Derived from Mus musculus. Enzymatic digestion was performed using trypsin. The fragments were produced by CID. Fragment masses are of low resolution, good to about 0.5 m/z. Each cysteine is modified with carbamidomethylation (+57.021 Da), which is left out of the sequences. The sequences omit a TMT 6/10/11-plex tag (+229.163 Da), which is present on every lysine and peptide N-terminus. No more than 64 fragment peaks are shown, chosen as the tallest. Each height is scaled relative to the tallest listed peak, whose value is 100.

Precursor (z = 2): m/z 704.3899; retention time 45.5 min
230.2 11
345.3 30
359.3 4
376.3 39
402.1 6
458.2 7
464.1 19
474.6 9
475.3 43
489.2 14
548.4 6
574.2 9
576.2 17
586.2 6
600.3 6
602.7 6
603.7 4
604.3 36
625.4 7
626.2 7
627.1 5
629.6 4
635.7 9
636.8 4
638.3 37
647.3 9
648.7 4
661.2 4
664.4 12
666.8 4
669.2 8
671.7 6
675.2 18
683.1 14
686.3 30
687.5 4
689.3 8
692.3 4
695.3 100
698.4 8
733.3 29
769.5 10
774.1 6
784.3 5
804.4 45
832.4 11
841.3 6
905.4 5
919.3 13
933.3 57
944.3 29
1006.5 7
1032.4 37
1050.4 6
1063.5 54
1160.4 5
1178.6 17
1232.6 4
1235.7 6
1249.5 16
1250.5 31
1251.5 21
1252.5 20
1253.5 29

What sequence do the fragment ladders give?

Taking the precursor at m/z 704.3899 with its charge of 2+, we get a neutral mass of 1406.765 Da.

From the C-terminus, the y series, with water plus one proton (19.018) as its origin:
y1 376.3: +357.3 = K(+229.16)
y2 475.3: +99.0 = V
y3 604.3: +129.0 = E
y4 733.3: +129.0 = E
y5 832.4: +99.1 = V
y6 919.3: +86.9 = S
y7 1006.5: +87.2 = S
y8 1063.5: +57.0 = G
Whole peptide (MH+) minus the last y ion: 344.3 = D with the terminal +229.16

b series, N-terminal end first, starting from the mass of a proton (1.007):
b1 345.3: +344.3 = D with the terminal +229.16
b2 402.1: +56.8 = G
b3 489.2: +87.1 = S
b4 576.2: +87.0 = S
b5 675.2: +99.0 = V
b6 804.4: +129.2 = E
b7 933.3: +128.9 = E
b8 1032.4: +99.1 = V
From the last b ion to the whole peptide (MH+, less water): 357.4 = K(+229.16)

Peptide match DGSSVEEVK; calc. mass 1406.766 Da.

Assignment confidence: near certain
Peaks accounted for: 695.3 [parent-H2O++], 933.3 [b7+], 1063.5 [y8+], 804.4 [b6+], 475.3 [y2+], 376.3 [y1+], 1032.4 [b8+], 604.3 [y3+], 345.3 [b1+], 733.3 [y4+], 675.2 [b5+], 576.2 [b4+], 489.2 [b3+], 919.3 [y6+], 832.4 [y5+], 647.3 [a5+], 458.2 [y2-NH3+], 1006.5 [y7+], 402.1 [b2+], 586.2 [y3-H2O+], 905.4 [a7+]